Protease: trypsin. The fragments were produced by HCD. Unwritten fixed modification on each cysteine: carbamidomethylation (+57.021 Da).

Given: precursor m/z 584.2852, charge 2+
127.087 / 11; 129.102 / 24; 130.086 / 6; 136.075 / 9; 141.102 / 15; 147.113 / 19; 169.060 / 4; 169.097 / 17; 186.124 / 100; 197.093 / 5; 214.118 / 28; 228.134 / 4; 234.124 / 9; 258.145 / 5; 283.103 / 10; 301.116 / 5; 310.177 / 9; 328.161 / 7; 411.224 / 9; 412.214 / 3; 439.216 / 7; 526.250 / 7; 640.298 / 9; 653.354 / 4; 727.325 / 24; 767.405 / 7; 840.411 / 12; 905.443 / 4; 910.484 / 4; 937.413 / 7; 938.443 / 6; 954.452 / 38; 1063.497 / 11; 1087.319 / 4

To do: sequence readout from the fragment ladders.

The precursor m/z of 584.2852 at charge 2+ translates to a neutral mass of 1166.556 Da.

y ladder from the C-terminus, baseline water + proton = 19.018:
y1 147.113: +128.095 = K
y2 310.177: +163.064 = Y
y3 411.224: +101.047 = T
y4 526.250: +115.026 = D
y5 640.298: +114.048 = N
y6 727.325: +87.027 = S
y7 840.411: +113.086 = L/I
y8 954.452: +114.041 = N
MH+ minus the last y ion: 213.11 = a gap, perhaps G + R, or N + V

b series, N-terminal end first, starting from the mass of a proton (1.007):
b2 214.118: +213.111 = a gap, perhaps G + R, or N + V
b3 328.161: +114.043 = N

Sequence with mass gaps: [gap 213.111]NLSNDTYK. L is written for L/I.

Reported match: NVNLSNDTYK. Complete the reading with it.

NV weighs 213.111, for the gap of 213.111.
Calculated mass 1166.557 Da; observed 1166.556 Da.

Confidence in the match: 99%
Ion assignments: 147.113 y1; 310.177 y2; 411.224 y3; 526.250 y4; 640.298 y5; 727.325 y6; 840.411 y7; 954.452 y8; 214.118 b2; 328.161 b3; 129.102 y1-H2O; 130.086 y1-NH3; 197.093 b2-NH3; 186.124 a2; 228.134 internal NL; 136.075 Y immonium